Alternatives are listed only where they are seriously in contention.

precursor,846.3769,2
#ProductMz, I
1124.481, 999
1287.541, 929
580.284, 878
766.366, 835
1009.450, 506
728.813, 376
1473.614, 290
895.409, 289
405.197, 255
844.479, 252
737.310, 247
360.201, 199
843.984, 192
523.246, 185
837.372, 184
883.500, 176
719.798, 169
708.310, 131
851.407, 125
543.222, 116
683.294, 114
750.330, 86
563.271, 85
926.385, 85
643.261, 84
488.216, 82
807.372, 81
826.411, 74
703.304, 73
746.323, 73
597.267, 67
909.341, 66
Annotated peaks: {"360.201": "y3", "580.284": "y5", "766.366": "y6", "895.409": "y7", "1009.450": "y8", "1124.481": "y9", "1287.541": "y10", "1473.614": "y11", "737.310": "y11 2+", "405.197": "b3", "683.294": "b5", "926.385": "b7", "728.813": "y11-NH3 2+", "909.341": "b7-NH3", "837.372": "precursor-H2O 2+"}
Suggested sequence: FAWYDNEWGYANR
Estimated probability: 0.90
Also possible: none
Mass error: +13.5 ppm
Intensity explained: 75%
Bonds covered: 8 of 12
Precursor neutral mass: 1690.739 Da
Order taken from the database: F1-A2, G9-Y10, A11-R13

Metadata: The sample was digested using trypsin.